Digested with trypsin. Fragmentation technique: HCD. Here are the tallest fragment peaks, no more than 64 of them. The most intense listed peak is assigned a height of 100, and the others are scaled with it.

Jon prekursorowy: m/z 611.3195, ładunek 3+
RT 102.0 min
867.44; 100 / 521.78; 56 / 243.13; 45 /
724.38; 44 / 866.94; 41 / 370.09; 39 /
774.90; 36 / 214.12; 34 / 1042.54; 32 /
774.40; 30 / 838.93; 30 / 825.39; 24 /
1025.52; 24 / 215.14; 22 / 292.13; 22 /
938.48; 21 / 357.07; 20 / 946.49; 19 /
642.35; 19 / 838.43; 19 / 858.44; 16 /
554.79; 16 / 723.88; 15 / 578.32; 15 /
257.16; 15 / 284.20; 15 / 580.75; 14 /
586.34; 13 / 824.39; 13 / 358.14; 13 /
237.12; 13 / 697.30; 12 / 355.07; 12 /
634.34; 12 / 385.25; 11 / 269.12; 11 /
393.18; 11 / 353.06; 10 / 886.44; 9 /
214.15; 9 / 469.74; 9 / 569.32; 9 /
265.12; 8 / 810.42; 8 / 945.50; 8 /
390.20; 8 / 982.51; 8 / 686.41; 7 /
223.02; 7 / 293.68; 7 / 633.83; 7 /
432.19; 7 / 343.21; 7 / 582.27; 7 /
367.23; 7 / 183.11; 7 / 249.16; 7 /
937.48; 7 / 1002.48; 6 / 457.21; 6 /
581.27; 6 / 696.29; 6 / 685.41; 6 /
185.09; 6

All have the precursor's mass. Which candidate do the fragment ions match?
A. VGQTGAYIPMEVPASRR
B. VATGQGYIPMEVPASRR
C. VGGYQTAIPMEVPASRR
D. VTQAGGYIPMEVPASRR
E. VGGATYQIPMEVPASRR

Candidate E.

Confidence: 0.99
Matched peaks: b(3) at 214.12, y(5)^2 at 293.68, y(6)^2 at 343.21, PME internal at 358.14, TYQ internal at 393.18, PMEV internal at 457.21, y(9)^2 at 521.78, y(5)-NH3 at 569.32, y(10)^2 at 578.32, y(5) at 586.34, y(11)-NH3^2 at 633.83, y(11)^2 at 642.35, y(6) at 685.41, y(12)^2 at 723.88, y(13)^2 at 774.40, y(13)^2 M+1 at 774.90, y(15)^2 at 838.43, y(15)^2 M+1 at 838.93, y(16)-NH3^2 at 858.44, y(16)^2 at 866.94, y(8) at 945.50, y(9)-NH3 at 1025.52, y(9) at 1042.54